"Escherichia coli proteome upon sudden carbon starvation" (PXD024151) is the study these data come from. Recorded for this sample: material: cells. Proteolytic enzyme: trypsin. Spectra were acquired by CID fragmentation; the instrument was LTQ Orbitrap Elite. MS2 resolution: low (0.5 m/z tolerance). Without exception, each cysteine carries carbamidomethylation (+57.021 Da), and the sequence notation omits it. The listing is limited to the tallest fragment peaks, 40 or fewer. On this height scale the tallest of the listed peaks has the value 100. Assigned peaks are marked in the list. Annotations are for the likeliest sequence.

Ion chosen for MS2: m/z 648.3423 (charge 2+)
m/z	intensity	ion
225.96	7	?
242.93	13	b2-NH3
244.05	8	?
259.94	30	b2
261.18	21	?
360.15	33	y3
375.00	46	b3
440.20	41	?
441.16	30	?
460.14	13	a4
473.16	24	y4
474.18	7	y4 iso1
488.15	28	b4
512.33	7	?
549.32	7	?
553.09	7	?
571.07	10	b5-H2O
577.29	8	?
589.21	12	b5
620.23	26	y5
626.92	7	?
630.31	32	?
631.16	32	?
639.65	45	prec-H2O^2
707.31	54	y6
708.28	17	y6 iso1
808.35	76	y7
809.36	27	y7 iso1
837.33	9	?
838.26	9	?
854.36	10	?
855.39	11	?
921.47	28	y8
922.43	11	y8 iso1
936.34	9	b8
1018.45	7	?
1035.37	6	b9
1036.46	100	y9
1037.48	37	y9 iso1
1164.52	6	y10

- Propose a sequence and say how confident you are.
  MQDLTSFIVNK
Confidence: firm

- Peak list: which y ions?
  y3, y4, y5, y6, y7, y8, y9 and y10.

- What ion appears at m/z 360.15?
  Peak m/z 360.15 -> y3: the last 3 residues (VNK), charge 1+.